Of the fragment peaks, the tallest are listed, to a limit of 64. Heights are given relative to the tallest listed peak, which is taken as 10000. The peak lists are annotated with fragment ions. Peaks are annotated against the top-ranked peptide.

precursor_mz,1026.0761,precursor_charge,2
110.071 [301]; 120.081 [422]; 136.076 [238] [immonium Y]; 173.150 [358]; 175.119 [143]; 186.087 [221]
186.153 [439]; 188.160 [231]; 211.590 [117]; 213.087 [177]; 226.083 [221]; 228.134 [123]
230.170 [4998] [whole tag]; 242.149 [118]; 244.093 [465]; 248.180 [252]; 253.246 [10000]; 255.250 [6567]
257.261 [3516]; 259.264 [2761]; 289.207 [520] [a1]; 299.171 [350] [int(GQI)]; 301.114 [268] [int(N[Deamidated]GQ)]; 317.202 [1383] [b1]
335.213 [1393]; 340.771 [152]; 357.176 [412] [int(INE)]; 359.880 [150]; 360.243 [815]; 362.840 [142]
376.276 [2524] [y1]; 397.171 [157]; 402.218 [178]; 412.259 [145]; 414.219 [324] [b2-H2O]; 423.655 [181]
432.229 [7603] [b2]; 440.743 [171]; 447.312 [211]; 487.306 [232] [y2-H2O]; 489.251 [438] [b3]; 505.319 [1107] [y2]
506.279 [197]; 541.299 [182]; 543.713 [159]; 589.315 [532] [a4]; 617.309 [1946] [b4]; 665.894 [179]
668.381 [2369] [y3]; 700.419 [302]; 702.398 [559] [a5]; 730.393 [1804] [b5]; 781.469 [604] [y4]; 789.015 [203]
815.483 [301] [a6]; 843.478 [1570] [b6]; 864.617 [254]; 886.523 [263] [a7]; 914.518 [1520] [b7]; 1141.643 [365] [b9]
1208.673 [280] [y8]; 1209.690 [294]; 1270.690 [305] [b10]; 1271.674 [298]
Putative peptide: [TMT6plex]-SN[Deamidated]GQILAINEIYEK[TMT6plex]
Probability correct: 0.99
Error: +1.2 ppm | Share of listed intensity explained: 50% | Bond coverage: 12 of 13 | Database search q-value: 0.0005 | Protein match: 60S ribosomal protein L18a-2 (KIW84_015067, A0A9D5GZV6) | Observed mass: 2050.138 Da | Order not fixed by the main ion series: I8-N9

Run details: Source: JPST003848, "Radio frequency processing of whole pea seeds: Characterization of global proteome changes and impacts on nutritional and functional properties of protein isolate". Organism: Lathyrus oleraceus subsp. oleraceus. Yellow pea seeds were treated with radio frequency processing and the protein isolate was analysed by TMT-labelled global proteomics. Runs are fractions of two TMT plexes; the mixed conditions are labelled within each run. Sample conditions: material: seed protein isolate. The sample was digested using trypsin. Spectrometer: Q Exactive.